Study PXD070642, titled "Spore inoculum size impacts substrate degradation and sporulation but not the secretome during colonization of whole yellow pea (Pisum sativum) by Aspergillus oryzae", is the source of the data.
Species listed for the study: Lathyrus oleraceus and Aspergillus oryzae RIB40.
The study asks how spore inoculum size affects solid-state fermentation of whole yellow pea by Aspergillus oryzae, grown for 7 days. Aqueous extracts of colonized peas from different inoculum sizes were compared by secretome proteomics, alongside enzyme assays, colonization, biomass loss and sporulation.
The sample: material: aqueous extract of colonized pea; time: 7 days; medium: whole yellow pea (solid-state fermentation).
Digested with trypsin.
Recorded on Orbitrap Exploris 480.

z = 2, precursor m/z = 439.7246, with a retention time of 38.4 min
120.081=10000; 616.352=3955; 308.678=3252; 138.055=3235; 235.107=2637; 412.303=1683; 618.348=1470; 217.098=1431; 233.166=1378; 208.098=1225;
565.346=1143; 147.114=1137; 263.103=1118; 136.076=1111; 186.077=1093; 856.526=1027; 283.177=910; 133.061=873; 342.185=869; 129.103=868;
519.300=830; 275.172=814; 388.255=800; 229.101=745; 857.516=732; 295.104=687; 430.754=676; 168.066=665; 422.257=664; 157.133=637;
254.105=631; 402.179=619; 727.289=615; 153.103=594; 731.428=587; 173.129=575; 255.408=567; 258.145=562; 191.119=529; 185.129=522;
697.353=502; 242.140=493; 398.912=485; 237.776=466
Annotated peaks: Imm-F (120.08) | y5 (616.35) | y5²⁺ (308.68) | a2 (235.11) | y1 (147.11) | b2 (263.10) | int(PMI) (342.19) | y1-H2O (129.10) | y4 (519.30) | y2 (275.17) | y3 (388.26) | int(PM) (229.10) | y2-NH3 (258.15)
Leading candidate: FDPMIQK (prob. 99%)
Molecular formula: C40H63N9O11S | Mass error: -2.4 ppm | Intensity explained: 50% | Cleavages seen: 5 of 6 | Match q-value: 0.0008 | From protein: Glutathione reductase (AO090005001092, Q2UQV0) | Position in protein: 216-222 | Measured neutral mass: 877.435 Da